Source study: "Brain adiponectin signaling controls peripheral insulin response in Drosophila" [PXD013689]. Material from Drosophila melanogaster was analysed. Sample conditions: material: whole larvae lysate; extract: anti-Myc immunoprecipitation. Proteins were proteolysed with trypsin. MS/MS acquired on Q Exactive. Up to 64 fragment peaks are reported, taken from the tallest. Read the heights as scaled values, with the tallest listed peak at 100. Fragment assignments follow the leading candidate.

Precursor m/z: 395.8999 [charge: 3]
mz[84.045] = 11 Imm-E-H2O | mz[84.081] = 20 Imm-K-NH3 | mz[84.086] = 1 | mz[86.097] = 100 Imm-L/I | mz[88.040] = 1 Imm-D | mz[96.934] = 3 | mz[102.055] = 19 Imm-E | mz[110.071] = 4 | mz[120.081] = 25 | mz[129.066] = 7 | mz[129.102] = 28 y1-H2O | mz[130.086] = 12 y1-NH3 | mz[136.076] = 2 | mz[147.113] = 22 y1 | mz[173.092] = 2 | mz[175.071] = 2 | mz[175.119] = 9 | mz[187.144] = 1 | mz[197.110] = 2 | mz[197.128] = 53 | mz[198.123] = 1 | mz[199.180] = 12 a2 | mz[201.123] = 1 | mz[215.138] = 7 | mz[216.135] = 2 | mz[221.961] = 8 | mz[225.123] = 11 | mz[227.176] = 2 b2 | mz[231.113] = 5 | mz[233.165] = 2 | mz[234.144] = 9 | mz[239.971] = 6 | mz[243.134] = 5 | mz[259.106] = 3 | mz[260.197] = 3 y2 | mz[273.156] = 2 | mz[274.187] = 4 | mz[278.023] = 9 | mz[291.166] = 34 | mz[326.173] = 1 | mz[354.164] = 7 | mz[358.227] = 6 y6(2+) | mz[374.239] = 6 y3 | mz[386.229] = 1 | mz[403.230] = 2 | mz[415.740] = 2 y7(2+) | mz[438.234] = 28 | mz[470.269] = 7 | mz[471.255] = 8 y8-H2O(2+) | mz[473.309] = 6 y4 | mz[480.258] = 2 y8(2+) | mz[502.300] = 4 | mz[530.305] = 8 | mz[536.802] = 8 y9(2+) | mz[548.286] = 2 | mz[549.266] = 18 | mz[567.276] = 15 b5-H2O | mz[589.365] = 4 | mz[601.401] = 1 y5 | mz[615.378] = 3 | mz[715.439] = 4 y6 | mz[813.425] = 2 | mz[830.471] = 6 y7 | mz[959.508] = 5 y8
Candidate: IIEDNKVNIK 99%
Elemental formula: C52H92N14O17 | Calculated mass: 1184.6765 Da | Mass error: +1.2 ppm | Intensity explained: 49% | Protein: Drosophila dodeca-satellite protein 1 (Dp1, Q9U982) | Position in protein: 1172-1181 | Neutral mass: 1184.678 Da | Order not fixed by the main ion series: none